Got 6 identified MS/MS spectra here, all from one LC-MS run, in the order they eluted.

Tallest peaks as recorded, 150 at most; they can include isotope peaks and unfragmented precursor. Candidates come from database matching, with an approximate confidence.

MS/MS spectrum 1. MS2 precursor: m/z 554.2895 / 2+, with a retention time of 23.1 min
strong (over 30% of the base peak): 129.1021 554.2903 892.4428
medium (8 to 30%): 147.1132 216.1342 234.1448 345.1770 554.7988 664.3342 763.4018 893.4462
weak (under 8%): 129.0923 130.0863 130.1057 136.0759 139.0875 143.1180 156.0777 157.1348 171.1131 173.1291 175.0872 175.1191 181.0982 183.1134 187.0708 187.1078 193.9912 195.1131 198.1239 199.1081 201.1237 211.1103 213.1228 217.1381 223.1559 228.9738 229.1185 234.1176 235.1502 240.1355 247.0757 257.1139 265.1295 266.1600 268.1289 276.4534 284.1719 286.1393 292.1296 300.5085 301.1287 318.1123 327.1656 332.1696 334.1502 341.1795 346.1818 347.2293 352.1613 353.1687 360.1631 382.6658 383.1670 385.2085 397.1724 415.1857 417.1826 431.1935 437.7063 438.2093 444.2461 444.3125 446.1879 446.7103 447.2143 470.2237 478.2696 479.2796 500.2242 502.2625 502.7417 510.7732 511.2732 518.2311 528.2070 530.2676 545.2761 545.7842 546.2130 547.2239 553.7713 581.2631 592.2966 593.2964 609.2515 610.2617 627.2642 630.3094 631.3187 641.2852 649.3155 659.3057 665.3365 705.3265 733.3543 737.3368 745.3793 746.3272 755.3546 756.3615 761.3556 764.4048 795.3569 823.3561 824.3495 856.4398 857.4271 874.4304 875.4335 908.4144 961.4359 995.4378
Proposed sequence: SKEVADMISK
Estimated probability: 99%
Matched peaks: 129.10 -> y1-H2O, 554.29 -> prec 2+, 892.44 -> y8, 216.13 -> b2, 763.40 -> y7, 234.14 -> y2, 664.33 -> y6, 345.18 -> b3, 147.11 -> y1, 893.45 -> y8 13C, 874.43 -> b8, 478.27 -> y4, 286.14 -> int(VAD), 347.23 -> y3, 510.77 -> y9 2+, 130.09 -> y1-NH3, 327.17 -> b3-H2O, 198.12 -> b2-H2O, 593.30 -> y5, 764.40 -> y7 13C, 171.11 -> int(VA), 417.18 -> int(VADM), 761.36 -> b7, 415.19 -> int(EVAD), 318.11 -> int(ADM), 199.11 -> b2-NH3, 130.11 -> y1-H2O 13C, 665.34 -> y6 13C, 502.26 -> y9-NH3 2+, 630.31 -> b6, 875.43 -> b8 13C, 201.12 -> int(IS), 217.14 -> b2 13C, 444.25 -> b4, 431.19 -> int(ADMI), 173.13 -> int(IS-CO), 511.27 -> y9 2+ 13C, 247.08 -> int(DM), 631.32 -> b6 13C, 183.11 -> int(IS-H2O), 229.12 -> int(EV), 143.12 -> int(VA-CO), 187.07 -> int(AD), 733.35 -> a7, 346.18 -> b3 13C, 235.15 -> y2 13C

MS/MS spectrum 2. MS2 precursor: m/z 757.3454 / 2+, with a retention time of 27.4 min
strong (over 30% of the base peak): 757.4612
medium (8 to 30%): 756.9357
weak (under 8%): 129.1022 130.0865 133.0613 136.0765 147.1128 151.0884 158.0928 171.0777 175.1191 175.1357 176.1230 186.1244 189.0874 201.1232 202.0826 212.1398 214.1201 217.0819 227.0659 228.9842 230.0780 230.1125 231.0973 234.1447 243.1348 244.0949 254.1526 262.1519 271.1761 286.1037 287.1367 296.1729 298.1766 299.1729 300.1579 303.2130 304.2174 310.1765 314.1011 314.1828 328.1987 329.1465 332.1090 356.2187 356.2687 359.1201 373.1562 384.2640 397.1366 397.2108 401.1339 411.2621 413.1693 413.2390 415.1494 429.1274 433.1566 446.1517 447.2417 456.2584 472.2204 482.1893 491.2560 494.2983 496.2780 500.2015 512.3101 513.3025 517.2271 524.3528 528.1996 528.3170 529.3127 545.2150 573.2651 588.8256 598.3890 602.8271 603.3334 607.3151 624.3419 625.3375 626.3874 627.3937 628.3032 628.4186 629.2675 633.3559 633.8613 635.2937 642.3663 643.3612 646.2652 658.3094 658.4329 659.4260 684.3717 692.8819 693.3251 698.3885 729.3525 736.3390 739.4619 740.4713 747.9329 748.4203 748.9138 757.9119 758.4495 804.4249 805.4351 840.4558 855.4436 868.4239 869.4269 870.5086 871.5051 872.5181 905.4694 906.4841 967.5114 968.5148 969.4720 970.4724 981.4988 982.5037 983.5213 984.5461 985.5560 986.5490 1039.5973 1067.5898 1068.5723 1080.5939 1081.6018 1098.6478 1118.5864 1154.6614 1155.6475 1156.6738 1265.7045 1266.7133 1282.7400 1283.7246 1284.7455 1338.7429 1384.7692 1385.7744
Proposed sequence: SEDNVTPM[+15.9949]QVYSK
Estimated probability: 99%
Matched peaks: 868.42 -> y7, 969.47 -> y8, 129.10 -> y1-H2O, 804.42 -> y7-CH4SO, 217.08 -> b2, 905.47 -> y8-CH4SO, 189.09 -> a2, 869.43 -> y7 13C, 446.15 -> b4, 970.47 -> y8 13C, 234.14 -> y2, 332.11 -> b3, 397.21 -> y3, 472.22 -> int(PM[+15.9949]QV), 147.11 -> y1, 545.22 -> b5, 517.23 -> a5, 805.44 -> y7-CH4SO 13C, 373.16 -> int(PM[+15.9949]Q), 624.34 -> y5, 429.13 -> b4-NH3, 130.09 -> y1-NH3, 136.08 -> Y immonium, 329.15 -> int(DNV), 496.28 -> y4, 298.18 -> int(VTP), 359.12 -> int(EDN), 646.27 -> b6, 314.10 -> b3-H2O, 607.32 -> y5-NH3, 1118.59 -> y10-CH4SO

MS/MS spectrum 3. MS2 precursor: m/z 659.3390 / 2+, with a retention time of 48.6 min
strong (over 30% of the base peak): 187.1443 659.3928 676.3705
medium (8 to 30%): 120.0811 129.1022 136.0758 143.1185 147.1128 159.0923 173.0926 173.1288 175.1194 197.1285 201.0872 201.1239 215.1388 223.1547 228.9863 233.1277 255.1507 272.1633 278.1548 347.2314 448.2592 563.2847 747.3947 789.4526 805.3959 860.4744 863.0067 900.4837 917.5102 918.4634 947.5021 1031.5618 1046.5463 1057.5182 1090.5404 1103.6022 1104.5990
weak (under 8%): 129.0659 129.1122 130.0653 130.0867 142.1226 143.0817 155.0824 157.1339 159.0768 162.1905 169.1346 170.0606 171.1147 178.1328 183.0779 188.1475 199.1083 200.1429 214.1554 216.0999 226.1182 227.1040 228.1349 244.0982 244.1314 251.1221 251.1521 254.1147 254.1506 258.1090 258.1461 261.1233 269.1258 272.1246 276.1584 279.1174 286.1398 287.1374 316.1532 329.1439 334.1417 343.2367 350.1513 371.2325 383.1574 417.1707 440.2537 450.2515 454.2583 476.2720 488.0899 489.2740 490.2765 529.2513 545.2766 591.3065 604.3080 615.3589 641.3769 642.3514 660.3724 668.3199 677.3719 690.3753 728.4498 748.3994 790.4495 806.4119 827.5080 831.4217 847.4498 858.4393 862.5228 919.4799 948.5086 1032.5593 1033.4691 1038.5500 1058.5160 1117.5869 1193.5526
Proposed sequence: EAAEEILNGLMK
Estimated probability: 99%
Matched peaks: 201.09 -> b2, 129.10 -> y1-H2O, 173.09 -> a2, 147.11 -> y1, 448.26 -> y4, 900.48 -> y8-NH3, 1046.55 -> y9, 278.15 -> y2, 917.51 -> y8, 272.12 -> b3, 254.11 -> b3-H2O, 130.09 -> y1-NH3, 1117.59 -> y10, 383.16 -> b4-H2O, 244.13 -> a3, 450.25 -> y8-H2O 2+, 183.08 -> b2-H2O, 261.12 -> y2-NH3, 545.28 -> y5-NH3
Likely interfering peptide: TIGVSIGDEVTVK, 2+, precursor 659.37. Ions: 215.14 -> b2, 347.23 -> y3, 860.47 -> y8, 947.50 -> y9, 1103.60 -> y11

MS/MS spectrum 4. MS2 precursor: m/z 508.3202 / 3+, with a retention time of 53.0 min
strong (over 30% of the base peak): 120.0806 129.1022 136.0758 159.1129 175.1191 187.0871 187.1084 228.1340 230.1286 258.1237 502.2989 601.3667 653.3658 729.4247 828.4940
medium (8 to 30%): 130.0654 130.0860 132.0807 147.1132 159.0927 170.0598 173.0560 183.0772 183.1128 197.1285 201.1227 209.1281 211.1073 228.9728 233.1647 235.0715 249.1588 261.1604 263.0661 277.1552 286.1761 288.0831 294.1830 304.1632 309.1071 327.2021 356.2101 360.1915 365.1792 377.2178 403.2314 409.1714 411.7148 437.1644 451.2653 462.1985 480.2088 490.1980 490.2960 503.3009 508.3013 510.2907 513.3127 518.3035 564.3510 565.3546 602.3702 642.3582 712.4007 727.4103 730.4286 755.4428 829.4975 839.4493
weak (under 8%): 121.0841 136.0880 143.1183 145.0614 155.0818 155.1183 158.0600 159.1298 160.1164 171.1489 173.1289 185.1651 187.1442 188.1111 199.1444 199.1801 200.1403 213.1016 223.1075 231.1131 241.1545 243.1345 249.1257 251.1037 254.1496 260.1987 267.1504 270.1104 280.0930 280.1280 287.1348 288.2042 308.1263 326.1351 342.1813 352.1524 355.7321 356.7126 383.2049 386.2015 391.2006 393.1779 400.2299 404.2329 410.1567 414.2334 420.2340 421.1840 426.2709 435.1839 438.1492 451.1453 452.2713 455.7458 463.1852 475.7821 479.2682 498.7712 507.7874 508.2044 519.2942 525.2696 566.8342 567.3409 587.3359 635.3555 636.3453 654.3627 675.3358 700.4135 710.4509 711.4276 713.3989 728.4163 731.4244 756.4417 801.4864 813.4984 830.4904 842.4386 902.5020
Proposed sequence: RVFPSLIHSLLLK
Estimated probability: 90%
Matched peaks: 120.08 -> b2-NH3 2+, 129.10 -> y1-H2O, 147.11 -> y1, 130.09 -> y1-NH3, 510.29 -> b9-H2O 2+, 700.41 -> b6, 187.14 -> y3 2+, 813.50 -> b7, 519.29 -> b9 2+, 587.34 -> b5, 566.83 -> b10-H2O 2+, 475.78 -> b8 2+, 355.73 -> y6 2+, 710.45 -> y6, 260.20 -> y2, 567.34 -> b10-H2O 2+ 13C

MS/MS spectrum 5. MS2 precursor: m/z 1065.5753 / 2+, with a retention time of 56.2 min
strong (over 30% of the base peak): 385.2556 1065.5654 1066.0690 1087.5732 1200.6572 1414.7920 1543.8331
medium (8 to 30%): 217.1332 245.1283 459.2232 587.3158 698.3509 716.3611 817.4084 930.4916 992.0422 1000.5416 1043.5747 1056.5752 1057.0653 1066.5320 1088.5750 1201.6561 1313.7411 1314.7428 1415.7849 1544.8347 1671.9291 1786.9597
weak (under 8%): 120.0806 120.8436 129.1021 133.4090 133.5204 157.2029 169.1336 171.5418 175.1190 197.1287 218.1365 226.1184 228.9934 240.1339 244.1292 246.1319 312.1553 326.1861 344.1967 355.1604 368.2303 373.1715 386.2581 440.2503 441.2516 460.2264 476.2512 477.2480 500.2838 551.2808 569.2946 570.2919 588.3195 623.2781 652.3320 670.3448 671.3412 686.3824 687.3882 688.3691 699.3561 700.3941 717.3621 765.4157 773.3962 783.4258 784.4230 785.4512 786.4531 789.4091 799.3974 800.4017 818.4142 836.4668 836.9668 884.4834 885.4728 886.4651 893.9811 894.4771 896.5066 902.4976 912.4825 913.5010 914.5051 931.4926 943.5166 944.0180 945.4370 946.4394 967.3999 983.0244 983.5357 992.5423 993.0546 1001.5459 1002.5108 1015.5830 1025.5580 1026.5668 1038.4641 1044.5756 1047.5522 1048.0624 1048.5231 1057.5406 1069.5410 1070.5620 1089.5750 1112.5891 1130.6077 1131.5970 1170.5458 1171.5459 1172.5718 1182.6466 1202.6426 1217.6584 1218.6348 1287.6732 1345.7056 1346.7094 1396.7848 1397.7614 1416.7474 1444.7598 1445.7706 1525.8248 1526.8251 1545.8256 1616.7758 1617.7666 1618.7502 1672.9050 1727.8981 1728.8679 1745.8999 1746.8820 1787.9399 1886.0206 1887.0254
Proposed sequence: FPVDKETILSSQVVSDPLR
Estimated probability: 99%
Matched peaks: 385.26 -> y3, 1200.66 -> y11, 1087.57 -> y10, 1414.79 -> y13, 1543.83 -> b14, 587.32 -> b5, 1201.66 -> y11 13C, 1313.74 -> y12, 1544.83 -> b14 13C, 1415.78 -> y13 13C, 245.13 -> b2, 1000.54 -> y9, 930.49 -> b8, 1056.58 -> prec-H2O 2+, 1088.58 -> y10 13C, 459.22 -> b4, 716.36 -> b6, 1043.57 -> b9, 217.13 -> a2, 1786.96 -> y16, 992.04 -> y18 2+, 698.35 -> b6-H2O, 817.41 -> b7, 1314.74 -> y12 13C, 1671.93 -> y15, 686.38 -> y6, 992.54 -> y18 2+ 13C, 175.12 -> y1, 440.25 -> int(PVDK), 312.16 -> int(PVD), 1745.90 -> b16, 836.47 -> y15 2+, 1886.02 -> y17, 912.48 -> b8-H2O, 344.20 -> b3, 386.26 -> y3 13C, 913.50 -> y8, 785.45 -> y7, 799.40 -> b7-H2O, 569.29 -> int(PVDKE), 1887.03 -> y17 13C, 893.98 -> y16 2+, 1044.58 -> b9 13C, 931.49 -> b8 13C, 1001.55 -> y9 13C, 894.48 -> y16 2+ 13C, 244.13 -> int(DK), 120.08 -> F immonium, 836.97 -> y15 2+ 13C, 588.32 -> b5 13C, 1130.61 -> b10, 1444.76 -> b13, 717.36 -> b6 13C, 902.50 -> a8, 1525.82 -> b14-H2O, 983.54 -> y18-NH3 2+, 1025.56 -> b9-H2O, 500.28 -> y4, 368.23 -> y3-NH3, 326.19 -> b3-H2O, 169.13 -> int(PV-CO), 699.36 -> b6-H2O 13C, 818.41 -> b7 13C, 688.37 -> a6, 197.13 -> int(PV), 1526.83 -> b14-H2O 13C, 1345.71 -> b12, 1545.83 -> b14 13C2, 914.51 -> y8 13C, 460.23 -> b4 13C, 670.34 -> int(PVDKET), 1727.90 -> b16-H2O, 687.39 -> y6 13C, 943.52 -> y17 2+, 800.40 -> b7-H2O 13C, 1445.77 -> b13 13C, 1396.78 -> y13-H2O, 885.47 -> y16-NH3 2+, 1728.87 -> b16-NH3, 789.41 -> a7, 246.13 -> b2 13C, 373.17 -> int(DKE), 944.02 -> y17 2+ 13C, 1089.58 -> y10 13C2, 1397.76 -> y13-NH3, 355.16 -> int(DKE-H2O), 1182.65 -> y11-H2O, 1026.57 -> b9-H2O 13C, 1346.71 -> b12 13C, 786.45 -> y7 13C, 1112.59 -> b10-H2O, 1015.58 -> a9, 441.25 -> int(PVDK) 13C, 218.14 -> a2 13C

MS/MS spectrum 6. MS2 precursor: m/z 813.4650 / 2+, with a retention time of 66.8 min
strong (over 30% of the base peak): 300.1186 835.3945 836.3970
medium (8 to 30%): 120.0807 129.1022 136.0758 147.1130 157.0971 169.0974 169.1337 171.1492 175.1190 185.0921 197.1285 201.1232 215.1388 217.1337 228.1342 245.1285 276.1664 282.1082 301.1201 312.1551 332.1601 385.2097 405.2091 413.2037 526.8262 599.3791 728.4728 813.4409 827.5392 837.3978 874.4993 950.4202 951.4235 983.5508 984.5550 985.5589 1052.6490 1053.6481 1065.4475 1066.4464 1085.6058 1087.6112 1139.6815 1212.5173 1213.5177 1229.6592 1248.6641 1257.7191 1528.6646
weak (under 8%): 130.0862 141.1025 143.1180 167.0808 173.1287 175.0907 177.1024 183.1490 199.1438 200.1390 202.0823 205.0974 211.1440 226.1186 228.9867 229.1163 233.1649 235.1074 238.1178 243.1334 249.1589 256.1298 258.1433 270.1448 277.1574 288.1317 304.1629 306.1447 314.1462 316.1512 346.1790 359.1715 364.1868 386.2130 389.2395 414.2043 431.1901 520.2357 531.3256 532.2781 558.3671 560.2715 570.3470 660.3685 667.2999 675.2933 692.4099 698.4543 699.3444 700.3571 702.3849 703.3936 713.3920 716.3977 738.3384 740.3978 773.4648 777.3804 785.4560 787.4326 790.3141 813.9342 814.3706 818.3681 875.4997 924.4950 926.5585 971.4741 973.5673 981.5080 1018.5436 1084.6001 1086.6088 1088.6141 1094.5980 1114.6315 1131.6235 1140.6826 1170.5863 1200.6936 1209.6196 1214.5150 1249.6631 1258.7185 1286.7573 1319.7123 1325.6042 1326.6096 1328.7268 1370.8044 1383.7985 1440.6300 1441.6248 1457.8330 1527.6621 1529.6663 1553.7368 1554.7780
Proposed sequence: LEPFSPQVGIVQALK
Estimated probability: 90%
Matched peaks: 1052.65 -> y10, 120.08 -> F immonium, 1139.68 -> y11, 129.10 -> y1-H2O, 1053.65 -> y10 13C, 147.11 -> y1, 728.47 -> y7, 827.54 -> y8, 215.14 -> a2, 526.83 -> y10 2+, 243.13 -> b2, 1140.68 -> y11 13C, 692.41 -> y13 2+, 1383.80 -> y13, 130.09 -> y1-NH3, 558.37 -> y5, 1286.76 -> y12, 570.35 -> y11 2+
Likely interfering peptide: GFTAYTPALGLDELR, 2+, precursor 812.42. Ions: 175.12 -> y1, 205.10 -> b2, 306.14 -> b3, 532.28 -> y4, 702.38 -> y6, 983.55 -> y9, 1084.60 -> y10

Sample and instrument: Recorded for this sample: organism: Metallosphaera javensis; material: whole cells; treatment: none (host monoculture). Proteolysis was carried out with trypsin. Fragmentation by HCD; spectra measured on Orbitrap Exploris 480.